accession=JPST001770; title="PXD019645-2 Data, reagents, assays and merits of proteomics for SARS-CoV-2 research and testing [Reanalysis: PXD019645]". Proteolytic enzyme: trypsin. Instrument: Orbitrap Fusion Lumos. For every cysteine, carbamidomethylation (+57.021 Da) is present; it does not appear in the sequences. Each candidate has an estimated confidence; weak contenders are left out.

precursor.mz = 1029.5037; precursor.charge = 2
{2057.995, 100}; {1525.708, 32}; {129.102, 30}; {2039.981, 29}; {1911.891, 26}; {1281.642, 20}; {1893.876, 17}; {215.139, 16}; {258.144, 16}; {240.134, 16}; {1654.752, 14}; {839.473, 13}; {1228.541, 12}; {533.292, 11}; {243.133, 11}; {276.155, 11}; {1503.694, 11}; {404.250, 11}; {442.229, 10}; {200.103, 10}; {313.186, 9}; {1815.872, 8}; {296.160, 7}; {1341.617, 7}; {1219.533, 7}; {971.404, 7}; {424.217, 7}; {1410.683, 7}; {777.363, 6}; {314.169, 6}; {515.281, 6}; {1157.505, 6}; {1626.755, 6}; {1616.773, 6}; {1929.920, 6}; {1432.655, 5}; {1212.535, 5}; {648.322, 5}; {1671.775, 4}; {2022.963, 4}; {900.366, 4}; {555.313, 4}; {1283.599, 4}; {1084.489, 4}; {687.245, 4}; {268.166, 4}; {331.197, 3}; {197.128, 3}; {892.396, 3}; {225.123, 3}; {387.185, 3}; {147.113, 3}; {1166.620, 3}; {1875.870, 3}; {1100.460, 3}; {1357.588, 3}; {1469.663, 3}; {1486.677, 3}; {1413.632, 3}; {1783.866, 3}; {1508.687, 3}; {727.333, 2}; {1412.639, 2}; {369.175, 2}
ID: ELAQIAGRPTEDEDEKEK
How sure: almost certain, 99%
Next best: -
Modified residues: none | Molecular formula: C85H140N24O35 | Theoretical neutral mass: 2056.9913 Da | Matched intensity: 77% | Order not fixed by the main ion series: E1-L2, G7-R8, P9-E11
Fragment matches:
- 2058.00: precursor
- 1525.71: b14
- 129.10: y1-H2O
- 1911.89: b17
- 1281.64: b12
- 1893.88: b17-H2O
- 215.14: a2
- 258.14: y2-H2O
- 1654.75: b15
- 839.47: b8
- 533.29: y4
- 243.13: b2
- 276.16: y2
- 1503.69: y13
- 404.25: y3
- 442.23: b4
- 200.10: int. AQ
- 313.19: int. LAQ
- 1815.87: y16
- 296.16: b3-H2O
- 1219.53: y10
- 424.22: b4-H2O
- 1410.68: b13
- 777.36: y6
- 314.17: b3
- 515.28: y4-H2O
- 1626.76: a15
- 1616.77: y14
- 1432.66: y12
- 648.32: y5
- 555.31: b5
- 687.25: int. PTEDED
- 892.40: y7
- 225.12: b2-H2O
- 387.19: int. EKE
- 147.11: y1
- 1166.62: b11
- 1486.68: y13-NH3
- 1508.69: b14-NH3
- 369.18: int. EKE-H2O